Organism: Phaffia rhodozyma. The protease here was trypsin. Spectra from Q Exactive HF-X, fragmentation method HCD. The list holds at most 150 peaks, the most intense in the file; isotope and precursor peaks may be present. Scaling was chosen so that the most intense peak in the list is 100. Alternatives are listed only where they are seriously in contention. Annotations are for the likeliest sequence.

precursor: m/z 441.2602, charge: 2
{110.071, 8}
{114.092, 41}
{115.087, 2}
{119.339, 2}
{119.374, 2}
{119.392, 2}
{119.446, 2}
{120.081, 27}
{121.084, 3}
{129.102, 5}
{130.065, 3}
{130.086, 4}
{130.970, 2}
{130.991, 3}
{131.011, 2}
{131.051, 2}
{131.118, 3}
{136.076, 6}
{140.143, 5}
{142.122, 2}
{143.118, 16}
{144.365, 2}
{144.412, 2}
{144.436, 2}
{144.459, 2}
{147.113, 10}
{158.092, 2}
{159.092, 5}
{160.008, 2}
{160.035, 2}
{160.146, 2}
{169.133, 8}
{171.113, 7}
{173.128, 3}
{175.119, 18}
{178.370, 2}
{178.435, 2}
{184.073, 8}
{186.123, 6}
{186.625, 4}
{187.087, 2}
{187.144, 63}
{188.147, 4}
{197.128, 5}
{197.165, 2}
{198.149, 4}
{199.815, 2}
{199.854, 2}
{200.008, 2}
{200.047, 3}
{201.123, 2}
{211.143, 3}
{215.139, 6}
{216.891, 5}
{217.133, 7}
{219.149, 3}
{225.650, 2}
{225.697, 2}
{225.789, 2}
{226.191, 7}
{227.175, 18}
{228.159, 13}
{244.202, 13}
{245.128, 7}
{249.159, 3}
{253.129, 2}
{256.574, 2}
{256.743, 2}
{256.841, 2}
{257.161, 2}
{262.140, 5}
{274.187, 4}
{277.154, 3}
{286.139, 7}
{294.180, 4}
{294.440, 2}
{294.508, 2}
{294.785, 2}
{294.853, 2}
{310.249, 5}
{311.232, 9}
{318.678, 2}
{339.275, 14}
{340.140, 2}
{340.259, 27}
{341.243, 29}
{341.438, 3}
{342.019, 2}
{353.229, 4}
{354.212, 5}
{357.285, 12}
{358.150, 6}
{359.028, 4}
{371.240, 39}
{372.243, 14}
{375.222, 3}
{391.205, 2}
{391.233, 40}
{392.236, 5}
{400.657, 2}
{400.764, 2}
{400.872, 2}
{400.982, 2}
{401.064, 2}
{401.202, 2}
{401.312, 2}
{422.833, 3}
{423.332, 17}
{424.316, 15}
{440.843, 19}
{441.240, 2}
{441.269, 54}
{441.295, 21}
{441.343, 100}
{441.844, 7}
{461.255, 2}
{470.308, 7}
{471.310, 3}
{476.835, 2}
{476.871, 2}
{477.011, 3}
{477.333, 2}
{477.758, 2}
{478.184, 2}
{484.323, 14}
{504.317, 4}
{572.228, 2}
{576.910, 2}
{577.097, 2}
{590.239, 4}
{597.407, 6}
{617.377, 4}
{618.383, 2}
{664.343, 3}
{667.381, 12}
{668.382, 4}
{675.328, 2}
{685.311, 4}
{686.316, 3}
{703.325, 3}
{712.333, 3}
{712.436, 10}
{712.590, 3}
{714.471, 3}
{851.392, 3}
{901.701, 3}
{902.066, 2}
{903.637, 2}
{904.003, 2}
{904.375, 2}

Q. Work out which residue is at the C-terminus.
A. Lysine, K.

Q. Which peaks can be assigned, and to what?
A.
ion	m/z
a2	187.144
y3	391.233
immonium F	120.081
y5	667.381
y1	147.113
immonium Y	136.076
b2	215.139
y1-H2O	129.102
y3 iso1	392.236
b2-H2O	197.128
a2 iso1	188.147
y4	504.317
y1-NH3	130.086
y2	294.180
y5 iso1	668.382
immonium F iso1	121.084
y2-NH3	277.154

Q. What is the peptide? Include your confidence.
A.
1. TIYLPFK - 98%
Likely interfering peptide: GYHMTLFVPVR, 3+, precursor 440.57. Ions: y1 175.119, y2 274.187, b3 358.150, y3 371.240, y4 470.308, b5 590.239, y5 617.377, b6 703.325